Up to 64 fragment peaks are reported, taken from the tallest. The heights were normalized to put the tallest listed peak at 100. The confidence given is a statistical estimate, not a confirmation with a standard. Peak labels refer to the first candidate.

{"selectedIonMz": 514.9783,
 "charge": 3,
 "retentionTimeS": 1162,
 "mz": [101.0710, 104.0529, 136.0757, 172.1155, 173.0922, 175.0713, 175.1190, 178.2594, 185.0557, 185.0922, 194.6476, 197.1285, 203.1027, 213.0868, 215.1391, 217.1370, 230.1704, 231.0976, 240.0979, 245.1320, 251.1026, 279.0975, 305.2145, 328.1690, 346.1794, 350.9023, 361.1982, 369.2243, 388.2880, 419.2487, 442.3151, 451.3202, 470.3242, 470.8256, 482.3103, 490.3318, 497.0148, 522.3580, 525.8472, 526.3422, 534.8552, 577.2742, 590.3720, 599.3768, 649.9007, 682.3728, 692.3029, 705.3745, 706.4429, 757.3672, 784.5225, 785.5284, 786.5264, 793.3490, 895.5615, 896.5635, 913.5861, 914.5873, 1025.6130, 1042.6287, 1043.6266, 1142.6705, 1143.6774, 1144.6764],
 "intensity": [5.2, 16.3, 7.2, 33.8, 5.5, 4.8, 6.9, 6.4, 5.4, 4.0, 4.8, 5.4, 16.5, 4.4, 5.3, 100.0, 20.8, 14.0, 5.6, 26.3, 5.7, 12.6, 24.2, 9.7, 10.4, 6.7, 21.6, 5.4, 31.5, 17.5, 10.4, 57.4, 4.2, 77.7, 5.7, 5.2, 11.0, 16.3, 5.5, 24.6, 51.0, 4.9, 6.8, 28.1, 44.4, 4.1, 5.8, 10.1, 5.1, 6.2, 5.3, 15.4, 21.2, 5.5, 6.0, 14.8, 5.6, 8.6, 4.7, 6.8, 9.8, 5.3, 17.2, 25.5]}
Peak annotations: 101.0710 = imm Q | 104.0529 = imm M | 197.1285 = int LT-H2O | 203.1027 = int TE-CO | 213.0868 = int TE-H2O | 215.1391 = int LT | 217.1370 = a2 | 231.0976 = int TE | 245.1320 = b2 | 305.2145 = intact tag | 328.1690 = b3-H2O | 346.1794 = b3 | 442.3151 = y2++ | 451.3202 = y1 | 470.8256 = y3++ | 490.3318 = int GK[+304.2071] | 526.3422 = y4-NH3++ | 534.8552 = y4++ | 590.3720 = y5-H2O++ | 599.3768 = y5++ | 649.9007 = y6++ | 706.4429 = y7++
Candidate: MLTEQGK[+304.2071]K[+304.2071]
Certainty: 0.99
Formula: C55[13C]14H121N13[15N]4O19S
Theoretical neutral mass: 1541.9096 Da
Error: +2.2 ppm
Explained intensity: 56%
Bond coverage: 7 of 7
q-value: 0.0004
Protein match: NAD(P) transhydrogenase, mitochondrial (Nnt, Q61941)
Taxon: Mus musculus
Residues the ladder does not order: none

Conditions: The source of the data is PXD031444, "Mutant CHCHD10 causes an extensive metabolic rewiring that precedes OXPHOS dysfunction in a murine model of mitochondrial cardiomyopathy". The specimen is from Mus musculus. Sample conditions: material: heart. Proteolytic enzyme: trypsin. Run on Orbitrap Fusion Lumos, fragmented with HCD.